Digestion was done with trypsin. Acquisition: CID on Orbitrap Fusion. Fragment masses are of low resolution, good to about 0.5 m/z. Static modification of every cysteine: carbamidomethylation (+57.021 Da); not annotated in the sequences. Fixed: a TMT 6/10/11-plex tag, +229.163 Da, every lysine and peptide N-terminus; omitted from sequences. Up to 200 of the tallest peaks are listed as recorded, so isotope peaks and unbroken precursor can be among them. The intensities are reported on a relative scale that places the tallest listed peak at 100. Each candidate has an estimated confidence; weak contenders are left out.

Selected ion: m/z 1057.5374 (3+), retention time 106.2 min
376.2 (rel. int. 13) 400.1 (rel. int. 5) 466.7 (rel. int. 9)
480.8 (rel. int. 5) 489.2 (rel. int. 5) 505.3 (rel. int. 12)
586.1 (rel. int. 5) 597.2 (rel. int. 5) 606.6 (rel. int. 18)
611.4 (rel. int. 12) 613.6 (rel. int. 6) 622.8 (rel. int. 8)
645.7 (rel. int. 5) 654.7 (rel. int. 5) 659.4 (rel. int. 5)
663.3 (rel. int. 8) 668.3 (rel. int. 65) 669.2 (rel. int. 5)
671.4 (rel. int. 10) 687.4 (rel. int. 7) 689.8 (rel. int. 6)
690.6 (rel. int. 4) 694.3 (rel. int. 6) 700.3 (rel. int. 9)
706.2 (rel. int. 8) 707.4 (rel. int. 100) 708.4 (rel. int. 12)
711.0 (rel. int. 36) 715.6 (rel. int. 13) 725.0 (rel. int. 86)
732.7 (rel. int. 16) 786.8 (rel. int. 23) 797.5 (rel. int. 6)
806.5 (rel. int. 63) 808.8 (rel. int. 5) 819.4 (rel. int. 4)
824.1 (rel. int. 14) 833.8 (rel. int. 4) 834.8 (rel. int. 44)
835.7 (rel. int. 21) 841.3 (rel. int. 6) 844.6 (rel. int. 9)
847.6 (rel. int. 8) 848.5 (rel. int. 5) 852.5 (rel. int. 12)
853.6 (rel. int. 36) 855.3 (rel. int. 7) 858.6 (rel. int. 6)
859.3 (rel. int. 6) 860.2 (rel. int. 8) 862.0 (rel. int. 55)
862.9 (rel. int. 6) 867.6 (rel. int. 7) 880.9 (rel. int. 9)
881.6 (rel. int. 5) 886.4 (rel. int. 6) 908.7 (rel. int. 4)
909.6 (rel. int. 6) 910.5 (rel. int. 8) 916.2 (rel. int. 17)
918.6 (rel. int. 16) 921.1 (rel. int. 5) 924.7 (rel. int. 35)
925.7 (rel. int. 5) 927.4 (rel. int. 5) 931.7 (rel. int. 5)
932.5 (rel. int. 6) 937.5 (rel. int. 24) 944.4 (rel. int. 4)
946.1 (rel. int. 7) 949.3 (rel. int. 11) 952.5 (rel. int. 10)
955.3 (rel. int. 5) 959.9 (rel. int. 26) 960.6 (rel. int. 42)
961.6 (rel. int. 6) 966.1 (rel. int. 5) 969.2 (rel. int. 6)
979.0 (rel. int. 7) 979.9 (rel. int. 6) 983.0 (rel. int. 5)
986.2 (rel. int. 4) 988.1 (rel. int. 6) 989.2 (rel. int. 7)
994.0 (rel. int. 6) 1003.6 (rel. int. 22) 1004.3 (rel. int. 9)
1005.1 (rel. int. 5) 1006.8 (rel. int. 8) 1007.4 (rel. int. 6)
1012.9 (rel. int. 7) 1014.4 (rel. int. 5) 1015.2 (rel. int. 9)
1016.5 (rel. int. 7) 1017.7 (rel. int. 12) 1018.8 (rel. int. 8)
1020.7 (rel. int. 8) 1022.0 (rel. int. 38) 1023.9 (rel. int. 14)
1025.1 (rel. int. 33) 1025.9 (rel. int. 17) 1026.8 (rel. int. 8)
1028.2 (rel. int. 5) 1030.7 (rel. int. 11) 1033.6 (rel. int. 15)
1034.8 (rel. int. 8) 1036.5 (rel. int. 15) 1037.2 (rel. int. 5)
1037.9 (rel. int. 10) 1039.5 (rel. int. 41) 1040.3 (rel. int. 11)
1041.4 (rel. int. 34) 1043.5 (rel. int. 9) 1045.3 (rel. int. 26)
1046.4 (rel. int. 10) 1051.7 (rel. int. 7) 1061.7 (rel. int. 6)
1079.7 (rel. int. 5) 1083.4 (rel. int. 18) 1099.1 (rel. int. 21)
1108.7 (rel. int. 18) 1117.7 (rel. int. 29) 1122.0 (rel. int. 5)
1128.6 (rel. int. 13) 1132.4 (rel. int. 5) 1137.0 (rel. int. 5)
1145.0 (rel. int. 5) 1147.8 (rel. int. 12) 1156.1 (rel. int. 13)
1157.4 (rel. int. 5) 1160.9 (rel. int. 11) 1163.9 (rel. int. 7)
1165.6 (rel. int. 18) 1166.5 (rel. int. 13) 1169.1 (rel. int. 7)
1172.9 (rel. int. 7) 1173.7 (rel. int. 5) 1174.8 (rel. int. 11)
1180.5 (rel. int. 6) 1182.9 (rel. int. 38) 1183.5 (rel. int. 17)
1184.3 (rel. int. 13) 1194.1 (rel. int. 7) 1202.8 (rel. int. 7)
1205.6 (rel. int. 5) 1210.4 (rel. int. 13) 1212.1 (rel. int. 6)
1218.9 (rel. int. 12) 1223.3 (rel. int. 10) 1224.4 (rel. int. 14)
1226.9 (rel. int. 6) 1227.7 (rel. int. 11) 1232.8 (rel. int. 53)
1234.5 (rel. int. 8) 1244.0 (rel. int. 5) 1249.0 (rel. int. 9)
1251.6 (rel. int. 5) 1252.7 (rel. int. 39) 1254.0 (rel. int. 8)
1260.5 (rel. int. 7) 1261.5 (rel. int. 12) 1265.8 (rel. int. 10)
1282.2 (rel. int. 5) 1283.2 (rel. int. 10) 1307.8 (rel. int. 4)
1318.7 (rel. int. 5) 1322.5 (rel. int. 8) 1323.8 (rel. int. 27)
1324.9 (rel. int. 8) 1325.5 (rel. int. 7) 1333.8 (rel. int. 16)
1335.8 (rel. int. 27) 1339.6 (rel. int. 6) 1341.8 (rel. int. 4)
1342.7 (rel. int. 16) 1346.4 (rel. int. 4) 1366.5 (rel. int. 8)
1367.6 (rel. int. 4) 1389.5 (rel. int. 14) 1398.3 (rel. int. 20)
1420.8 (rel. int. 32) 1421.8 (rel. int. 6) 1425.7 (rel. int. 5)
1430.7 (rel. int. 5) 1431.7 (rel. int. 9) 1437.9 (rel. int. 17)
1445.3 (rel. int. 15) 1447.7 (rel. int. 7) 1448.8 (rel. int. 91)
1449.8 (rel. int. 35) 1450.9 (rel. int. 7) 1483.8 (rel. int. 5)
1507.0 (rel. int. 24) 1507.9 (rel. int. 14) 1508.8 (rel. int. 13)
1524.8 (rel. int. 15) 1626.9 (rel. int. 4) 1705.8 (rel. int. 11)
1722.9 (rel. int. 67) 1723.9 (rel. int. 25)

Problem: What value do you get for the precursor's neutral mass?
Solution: 3169.590 Da. Working: subtract the proton mass 1.00728 from the m/z, then multiply by 3.

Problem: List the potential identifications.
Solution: {"RNAEFLTCNIPTSNASNNMVTTEK": "99%"}

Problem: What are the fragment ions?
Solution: 376.2 is y_1+, 505.3 is y_2+, 611.4 is b_8++, 668.3 is b_9++, 707.4 is y_4+, 708.4 is y_4+ isotope, 725.0 is b_10++, 806.5 is y_5+, 824.1 is b_12++, 847.6 is b_5+, 848.5 is b_5+ isotope, 862.0 is y_14++, 918.6 is y_15++, 924.7 is b_14++, 937.5 is y_6+, 960.6 is b_6+, 961.6 is b_6+ isotope, 1003.6 is b_16++, 1061.7 is b_7+, 1108.7 is b_18-H2O++, 1117.7 is b_18++, 1165.6 is y_8+, 1166.5 is y_8+ isotope, 1182.9 is b_19++, 1232.8 is b_20++, 1252.7 is y_9+, 1283.2 is b_21++, 1318.7 is b_9-NH3+, 1323.8 is y_10+, 1324.9 is y_10+ isotope, 1333.8 is b_22++, 1398.3 is b_23++, 1437.9 is y_11+, 1448.8 is b_10+, 1449.8 is b_10+ isotope, 1524.8 is y_12+, 1722.9 is y_14+, 1723.9 is y_14+ isotope

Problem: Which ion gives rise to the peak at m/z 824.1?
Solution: The peak at m/z 824.1 is the ion b_12++, which here means the first 12 residues (RNAEFLTCNIPT), charge 2+.

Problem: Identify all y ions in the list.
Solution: y1, y2, y4, y5, y6, y8, y9, y10, y11, y12, y14 and y15.